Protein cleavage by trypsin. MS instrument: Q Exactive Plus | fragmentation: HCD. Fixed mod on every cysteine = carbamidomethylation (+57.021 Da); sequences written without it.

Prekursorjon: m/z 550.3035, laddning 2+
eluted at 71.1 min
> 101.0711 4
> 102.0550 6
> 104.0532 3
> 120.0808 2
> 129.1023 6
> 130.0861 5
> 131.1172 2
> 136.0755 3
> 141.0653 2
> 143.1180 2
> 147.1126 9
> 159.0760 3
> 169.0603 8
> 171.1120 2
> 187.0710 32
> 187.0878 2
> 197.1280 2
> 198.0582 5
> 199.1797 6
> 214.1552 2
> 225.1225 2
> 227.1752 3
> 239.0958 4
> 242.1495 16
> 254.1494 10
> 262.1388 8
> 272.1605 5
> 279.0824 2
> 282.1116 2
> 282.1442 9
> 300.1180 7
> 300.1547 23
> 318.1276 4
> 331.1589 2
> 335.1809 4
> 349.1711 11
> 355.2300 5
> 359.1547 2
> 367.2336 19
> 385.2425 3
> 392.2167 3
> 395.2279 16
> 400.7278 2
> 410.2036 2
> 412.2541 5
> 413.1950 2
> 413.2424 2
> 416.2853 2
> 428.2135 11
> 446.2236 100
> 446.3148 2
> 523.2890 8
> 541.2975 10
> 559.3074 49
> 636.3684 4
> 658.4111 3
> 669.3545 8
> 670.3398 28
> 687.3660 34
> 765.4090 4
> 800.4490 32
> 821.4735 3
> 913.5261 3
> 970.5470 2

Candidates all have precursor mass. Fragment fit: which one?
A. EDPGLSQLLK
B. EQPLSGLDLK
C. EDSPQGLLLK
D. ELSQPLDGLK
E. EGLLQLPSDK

The answer is EGLLQLPSDK, option E. Match counts for b and y ions: 2 for A, 2 for B, 2 for C, 2 for D and 14 for E.

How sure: 99%
Marked peaks: 101.07 (imm Q); 102.06 (a1); 129.10 (y1-H2O); 130.09 (y1-NH3); 143.12 (int. GL-CO); 147.11 (y1); 159.08 (a2); 169.06 (b2-H2O); 171.11 (int. GL); 187.07 (b2); 199.18 (int. LL-CO); 214.16 (int. LQ-CO); 227.18 (int. LL); 242.15 (int. LQ); 262.14 (y2); 272.16 (a3); 282.14 (b3-H2O); 300.12 (int. PSD); 300.15 (b3); 331.16 (y3-H2O); 335.18 (y6-H2O^2+); 349.17 (y3); 385.24 (a4); 392.22 (y7-NH3^2+); 395.23 (b4-H2O); 400.73 (y7^2+); 412.25 (int. GLLQ); 413.24 (b4); 428.21 (y4-H2O); 446.22 (y4); 523.29 (b5-H2O); 541.30 (b5); 559.31 (y5); 636.37 (b6-H2O); 669.35 (y6-H2O); 670.34 (y6-NH3); 687.37 (y6); 800.45 (y7); 913.53 (y8); 970.55 (y9)